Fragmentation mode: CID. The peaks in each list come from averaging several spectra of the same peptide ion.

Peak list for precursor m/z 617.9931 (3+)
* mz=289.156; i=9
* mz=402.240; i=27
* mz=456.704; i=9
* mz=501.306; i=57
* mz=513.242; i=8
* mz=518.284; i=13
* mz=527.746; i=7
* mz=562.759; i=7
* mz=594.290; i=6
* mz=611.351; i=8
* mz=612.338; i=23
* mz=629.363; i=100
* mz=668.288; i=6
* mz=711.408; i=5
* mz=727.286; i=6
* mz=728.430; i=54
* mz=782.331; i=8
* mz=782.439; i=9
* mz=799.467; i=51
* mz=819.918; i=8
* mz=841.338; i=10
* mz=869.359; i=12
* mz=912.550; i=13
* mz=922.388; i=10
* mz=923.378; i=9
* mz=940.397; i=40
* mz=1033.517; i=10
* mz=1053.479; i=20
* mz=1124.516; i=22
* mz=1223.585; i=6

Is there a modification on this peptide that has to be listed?
No, there is none to report.

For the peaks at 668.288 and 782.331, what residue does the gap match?
The gap is 114.043, which matches asparagine (N), residue mass 114.043.

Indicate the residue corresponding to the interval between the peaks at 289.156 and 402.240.
The gap comes to 113.084. The residue that fits is leucine or isoleucine (L/I), residue mass 113.084.

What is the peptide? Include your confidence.
- VNWMHNSALAVQVLNR 99%

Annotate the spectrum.
289.156 y2; 402.240 y3; 501.306 y4; 562.759 b10++; 612.338 y5-NH3; 629.363 y5; 668.288 b5; 711.408 y6-NH3; 728.430 y6; 782.331 b6; 782.439 y7-NH3; 799.467 y7; 819.918 y14++; 869.359 b7; 912.550 y8; 922.388 b8-H2O; 923.378 b8-H2O iso1; 940.397 b8; 1053.479 b9; 1124.516 b10; 1223.585 b11

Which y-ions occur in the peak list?
y2, y3, y4, y5, y6, y7, y8 and y14.